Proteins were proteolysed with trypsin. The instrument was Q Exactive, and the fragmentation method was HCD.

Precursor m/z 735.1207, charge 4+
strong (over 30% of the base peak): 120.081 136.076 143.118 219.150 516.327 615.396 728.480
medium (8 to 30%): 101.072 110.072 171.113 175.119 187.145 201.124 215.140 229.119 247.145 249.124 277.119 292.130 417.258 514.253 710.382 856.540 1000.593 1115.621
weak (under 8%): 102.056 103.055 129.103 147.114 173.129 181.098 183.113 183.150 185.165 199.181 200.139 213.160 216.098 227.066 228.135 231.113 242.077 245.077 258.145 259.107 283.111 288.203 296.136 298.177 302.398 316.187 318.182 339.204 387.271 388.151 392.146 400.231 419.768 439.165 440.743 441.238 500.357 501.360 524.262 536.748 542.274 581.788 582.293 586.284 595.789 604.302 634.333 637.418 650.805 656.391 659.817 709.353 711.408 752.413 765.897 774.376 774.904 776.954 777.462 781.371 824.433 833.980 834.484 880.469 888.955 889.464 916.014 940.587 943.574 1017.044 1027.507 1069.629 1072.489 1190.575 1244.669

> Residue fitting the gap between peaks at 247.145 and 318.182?
gap=71.037; residue=alanine (A); residue mass=71.037

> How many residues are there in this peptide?
It contains 24 residues.

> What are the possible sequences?
FVASHPIQM[Oxidation]YQVEFEDGSQLVVK[GG]R (0.99)

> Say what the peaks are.
y1: 175.119
y2: 417.258
y3: 516.327
y4: 615.396
y5: 728.480
y6: 856.540
y7: 943.574
y8: 1000.593
y9: 1115.621
y10: 1244.669
b2: 247.145
b3: 318.182
b5: 542.274
b7: 752.413
b8: 880.469
b8(2+): 440.743
b9: 1027.507
b9(2+): 514.253
b10: 1190.575
b10(2+): 595.789
b11(2+): 659.817
b12(2+): 709.353
y2-NH3: 400.231
b5-H2O: 524.262
a2: 219.150
int. VA-CO: 143.118
int. VA: 171.113
int. LV-CO: 185.165
int. QV-CO: 200.139
int. VE-CO: 201.124
int. LV: 213.160
int. SQ: 216.098
int. ED-H2O: 227.066
int. QV: 228.135
int. VE: 229.119
int. ED: 245.077
int. EF-CO: 249.124
int. VAS: 258.145
int. EF-H2O: 259.107
int. EF: 277.119
int. YQ: 292.130
int. ASH: 296.136
int. PIQ: 339.204
int. DGSQ: 388.151
int. FED: 392.146
int. QM[Oxidation]Y: 439.165
imm. Q: 101.072
imm. E: 102.056
imm. H: 110.072
imm. F: 120.081
imm. Y: 136.076